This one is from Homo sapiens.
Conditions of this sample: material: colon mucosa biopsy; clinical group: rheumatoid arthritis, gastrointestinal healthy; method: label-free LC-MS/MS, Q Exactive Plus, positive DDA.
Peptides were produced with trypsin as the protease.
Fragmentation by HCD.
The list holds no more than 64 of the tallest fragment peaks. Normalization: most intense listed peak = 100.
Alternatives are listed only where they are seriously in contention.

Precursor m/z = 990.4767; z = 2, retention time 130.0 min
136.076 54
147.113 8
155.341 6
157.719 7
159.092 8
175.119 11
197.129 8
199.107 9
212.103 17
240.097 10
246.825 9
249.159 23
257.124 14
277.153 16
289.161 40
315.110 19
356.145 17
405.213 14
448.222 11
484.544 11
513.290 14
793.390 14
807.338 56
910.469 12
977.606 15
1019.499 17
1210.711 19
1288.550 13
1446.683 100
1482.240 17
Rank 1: YLQQPGC[Carbamidomethyl]LLVGTNMDNR as its M+1 isotope
Reliability: strong, 90%
Other contenders: none in contention
Mods: carbamidomethylation on C7; Molecular formula: C83H135N25O27S2; Calculated mass: 1977.9401 Da; Share of listed intensity explained: 62%; From protein: Glycerol-3-phosphate phosphatase (PGP, A6NDG6); Protein positions: 187-203; Precursor neutral mass: 1978.939 Da (M+1 peak); Residues the ladder does not order: Y1-L2, P5-L8, L9-V10, G11-D15
Assignments: 136.076 = Imm-Y | 175.119 = y1 | 249.159 = a2 | 257.124 = internal QQ | 277.153 = b2 | 289.161 = y2 | 315.110 = internal PGC[Carbamidomethyl] | 405.213 = b3 | 807.338 = y7 | 1019.499 = y9 | 1446.683 = y13